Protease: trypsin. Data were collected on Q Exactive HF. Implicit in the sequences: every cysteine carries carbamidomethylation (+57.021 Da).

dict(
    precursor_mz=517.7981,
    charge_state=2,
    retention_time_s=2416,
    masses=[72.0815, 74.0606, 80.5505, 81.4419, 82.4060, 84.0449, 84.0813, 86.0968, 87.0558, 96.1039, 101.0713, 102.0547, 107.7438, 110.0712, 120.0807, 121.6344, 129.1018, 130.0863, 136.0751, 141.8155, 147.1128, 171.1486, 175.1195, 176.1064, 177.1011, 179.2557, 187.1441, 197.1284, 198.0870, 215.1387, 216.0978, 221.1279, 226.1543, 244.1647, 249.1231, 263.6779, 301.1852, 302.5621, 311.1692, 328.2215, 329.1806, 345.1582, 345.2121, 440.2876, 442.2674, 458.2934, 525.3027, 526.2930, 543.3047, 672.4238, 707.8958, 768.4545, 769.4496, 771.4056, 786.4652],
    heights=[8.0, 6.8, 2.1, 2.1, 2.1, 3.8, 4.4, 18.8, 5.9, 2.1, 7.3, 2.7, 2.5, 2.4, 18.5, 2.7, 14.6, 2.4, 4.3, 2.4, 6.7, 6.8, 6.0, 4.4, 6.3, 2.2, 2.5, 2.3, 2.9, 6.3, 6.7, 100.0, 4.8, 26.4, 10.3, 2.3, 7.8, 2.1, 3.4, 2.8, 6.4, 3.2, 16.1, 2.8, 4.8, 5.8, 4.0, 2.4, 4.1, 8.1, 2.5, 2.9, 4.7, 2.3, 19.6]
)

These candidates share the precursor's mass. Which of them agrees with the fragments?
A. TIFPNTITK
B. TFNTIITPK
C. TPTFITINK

B, which is TFNTIITPK.

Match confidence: 99%
Fragment annotation: a2 at 221.1279; y2 at 244.1647; y7 at 786.4652; Imm-L/I at 86.0968; Imm-F at 120.0807; y3 at 345.2121; y1-H2O at 129.1018; b2 at 249.1231; y6 at 672.4238; a1 at 74.0606; int(NT) at 216.0978; y1 at 147.1128; int(NTI) at 329.1806; int(TI) at 215.1387; Imm-N at 87.0558; y4 at 458.2934; y2-H2O at 226.1543; int(NTII) at 442.2674; y7-NH3 at 769.4496; Imm-K-NH3 at 84.0813; int(NTI-H2O) at 311.1692; b3-H2O at 345.1582; int(NT-H2O) at 198.0870; y7-H2O at 768.4545; int(TII) at 328.2215; y4-H2O at 440.2876; int(TI-CO) at 187.1441; y1-NH3 at 130.0863; int(TI-H2O) at 197.1284